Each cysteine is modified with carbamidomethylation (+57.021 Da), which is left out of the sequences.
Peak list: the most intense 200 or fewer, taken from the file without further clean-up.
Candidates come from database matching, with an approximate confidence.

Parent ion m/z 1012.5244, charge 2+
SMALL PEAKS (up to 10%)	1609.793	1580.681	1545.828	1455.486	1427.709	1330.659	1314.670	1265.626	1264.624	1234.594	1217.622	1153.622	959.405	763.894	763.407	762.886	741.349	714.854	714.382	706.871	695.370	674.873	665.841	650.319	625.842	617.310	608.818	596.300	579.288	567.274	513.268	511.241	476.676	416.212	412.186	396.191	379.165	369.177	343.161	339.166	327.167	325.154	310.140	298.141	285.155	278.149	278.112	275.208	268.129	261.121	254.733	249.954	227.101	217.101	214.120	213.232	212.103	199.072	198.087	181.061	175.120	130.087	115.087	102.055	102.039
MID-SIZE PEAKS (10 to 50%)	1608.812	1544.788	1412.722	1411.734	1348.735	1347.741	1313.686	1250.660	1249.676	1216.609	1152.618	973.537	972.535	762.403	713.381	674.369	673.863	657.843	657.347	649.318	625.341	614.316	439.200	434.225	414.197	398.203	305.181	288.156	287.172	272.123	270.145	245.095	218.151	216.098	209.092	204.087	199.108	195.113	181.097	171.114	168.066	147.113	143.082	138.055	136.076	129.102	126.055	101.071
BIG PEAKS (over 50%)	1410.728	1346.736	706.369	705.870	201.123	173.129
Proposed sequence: SLSQPTPPPM[+15.9949]PILSQSEAK
Probability: 0.98
PTMs: oxidation on M10; Theoretical neutral mass: 2023.0296 Da; Matched intensity: 65%; Backbone bonds with an ion: 13 of 18; Organism: Homo sapiens; Precursor neutral mass: 2023.034 Da
Explained peaks: 101.071: imm. Q, 102.055: imm. E, 129.102: y1-H2O, 130.087: y1-NH3, 147.113: y1, 171.114: internal-PT-CO, 173.129: a2, 181.097: internal-PT-H2O, 195.113: internal-PP, 198.087: internal-SQ-H2O, 199.108: internal-PT, 201.123: b2, 216.098: internal-SQ, 217.101: internal-PM[+15.9949]-CO, 218.151: y2, 245.095: internal-PM[+15.9949], 270.145: b3-H2O, 288.156: b3, 327.167: internal-QPT, 398.203: b4-H2O, 414.197: internal-SQPT, 416.212: b4, 434.225: y4, 439.200: internal-PPPM[+15.9949], 513.268: b5, 596.300: b6-H2O, 608.818: y11 2+, 614.316: b6, 625.341: y12-CH4SO 2+, 625.842: y12-CH4SO 2+ M+1, 649.318: y6, 650.319: y6 M+1, 657.347: y12 2+, 657.843: y12 2+ M+1, 705.870: y13 2+, 706.369: y13 2+ M+1, 706.871: y13 2+ M+2, 762.403: y7, 763.407: y7 M+1, 972.535: y9, 973.537: y9 M+1, 1216.609: y11, 1217.622: y11 M+1, 1249.676: y12-CH4SO, 1313.686: y12, 1346.736: y13-CH4SO, 1347.741: y13-CH4SO M+1, 1348.735: y13-CH4SO M+2, 1410.728: y13, 1411.734: y13 M+1, 1608.812: y15

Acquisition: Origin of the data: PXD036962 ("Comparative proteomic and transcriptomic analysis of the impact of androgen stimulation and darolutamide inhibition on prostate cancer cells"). Material from Homo sapiens was analysed. Sample details: strain: VCaP; material: prostate cancer cell line. Proteins were cut into peptides with trypsin. Measured on Q Exactive Plus (HCD).